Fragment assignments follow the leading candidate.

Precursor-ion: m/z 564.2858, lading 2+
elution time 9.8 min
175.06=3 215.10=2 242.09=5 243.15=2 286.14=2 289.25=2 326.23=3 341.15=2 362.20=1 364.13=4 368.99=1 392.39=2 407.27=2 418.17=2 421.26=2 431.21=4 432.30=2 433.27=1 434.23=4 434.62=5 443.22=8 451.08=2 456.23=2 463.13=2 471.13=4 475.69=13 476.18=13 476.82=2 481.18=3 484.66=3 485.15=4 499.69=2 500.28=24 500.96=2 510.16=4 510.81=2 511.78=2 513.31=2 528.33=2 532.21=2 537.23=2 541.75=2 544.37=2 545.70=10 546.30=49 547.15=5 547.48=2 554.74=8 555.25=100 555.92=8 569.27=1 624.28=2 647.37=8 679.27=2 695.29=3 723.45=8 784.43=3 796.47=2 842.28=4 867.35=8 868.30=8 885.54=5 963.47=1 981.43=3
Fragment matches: 431.21 [y4] | 647.37 [y6 +SE] | 784.43 [y7 +H] | 885.54 [y8 +T] | 443.22 [y8++] | 481.18 [b4] | 867.35 [y8-H2O] | 326.23 [b3-H2O] | 215.10 [a2] | 555.25 [p-H2O++]
Rank 1: EITHSEVGQK
Match confidence: 99%
Competing matches: none
Modified residues: none; Calculated monoisotopic mass: 1126.5619 Da; Mass error: -4.3 ppm; Intensity explained: 37%; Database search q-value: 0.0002; Taxon: Prymnesium parvum

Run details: Taxonomy: Prymnesium parvum. Digestion of the proteins employed trypsin. Acquisition details: instrument Orbitrap Fusion, fragmentation CID. Low-resolution MS/MS; allow 0.5 m/z on fragment masses.